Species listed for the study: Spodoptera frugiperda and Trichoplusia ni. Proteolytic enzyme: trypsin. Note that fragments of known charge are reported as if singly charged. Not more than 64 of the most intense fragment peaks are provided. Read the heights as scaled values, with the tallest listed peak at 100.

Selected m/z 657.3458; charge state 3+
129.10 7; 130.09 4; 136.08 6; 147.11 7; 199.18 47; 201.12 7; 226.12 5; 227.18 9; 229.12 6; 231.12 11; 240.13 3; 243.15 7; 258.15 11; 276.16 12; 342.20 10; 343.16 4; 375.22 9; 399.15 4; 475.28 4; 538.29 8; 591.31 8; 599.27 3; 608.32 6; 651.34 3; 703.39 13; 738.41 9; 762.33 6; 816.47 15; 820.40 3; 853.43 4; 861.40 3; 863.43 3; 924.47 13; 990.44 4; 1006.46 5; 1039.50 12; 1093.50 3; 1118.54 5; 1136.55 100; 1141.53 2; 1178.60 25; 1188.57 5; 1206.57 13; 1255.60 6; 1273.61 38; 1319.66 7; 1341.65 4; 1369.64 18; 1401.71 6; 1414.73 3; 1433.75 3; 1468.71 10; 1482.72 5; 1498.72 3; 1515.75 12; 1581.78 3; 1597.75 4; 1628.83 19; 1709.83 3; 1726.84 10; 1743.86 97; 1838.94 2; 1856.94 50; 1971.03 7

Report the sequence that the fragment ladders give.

Neutral precursor mass: 1969.016 Da, from m/z 657.3458 at charge 3+.

Here is the y series, read from the C-terminus and starting from water plus a proton (19.018):
y1 147.11: +128.09 = K
y2 276.16: +129.05 = E
y3 375.22: +99.06 = V
y4 538.29: +163.07 = Y
y6 738.41: +200.12 = possibly L/I + S, or T + V
y7 853.43: +115.02 = D
y8 924.47: +71.04 = A
y9 1039.50: +115.03 = D
y10 1136.55: +97.05 = P
y11 1273.61: +137.06 = H
y12 1401.71: +128.10 = K
y13 1515.75: +114.04 = N
y14 1628.83: +113.08 = L/I
y15 1743.86: +115.03 = D
y16 1856.94: +113.08 = L/I
From the end of the y ladder to the whole peptide (MH+): 113.08 = L/I

b series, N-terminal residue first, counted from a proton (1.007):
b2 227.18: +226.17 = tentatively L/I + L/I
b3 342.20: +115.02 = D
b? 1319.66: +977.46 = an unassigned stretch

The complement of y 738.41 lies 87.04 from b 1319.66: S
The complement of y 538.29 lies 113.08 from b 1319.66: L/I

The matching peptide is IIDINKHPDADSLYVEK; 1969.016 Da is its calculated mass. Note that the steps do not separate L from I.

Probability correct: 0.99
Fragment annotation: y10+ = 1136.55, y15+ = 1743.86, y16+ = 1856.94, a2+ = 199.18, y11+ = 1273.61, y14+ = 1628.83, b7-H2O+ = 816.47, y8+ = 924.47, y2+ = 276.16, y9+ = 1039.50, y13+ = 1515.75, y2-H2O+ = 258.15, b3+ = 342.20, y15-NH3+ = 1726.84, y3+ = 375.22, b2+ = 227.18, y6+ = 738.41, y4+ = 538.29, y1+ = 147.11, b12+ = 1319.66, internal NK = 243.15, y1-H2O+ = 129.10, internal SL = 201.12, y12+ = 1401.71, immonium Y = 136.08, y11-H2O+ = 1255.60, internal ID = 229.12, y10-H2O+ = 1118.54, y7+ = 853.43, internal PDAD = 399.15, y1-NH3+ = 130.09, internal DIN = 343.16, parent-H2O+++ = 651.34, internal PDADSL = 599.27, b13-H2O+ = 1414.73, y13-NH3+ = 1498.72, y15-H2O++ = 863.43, y16-H2O+ = 1838.94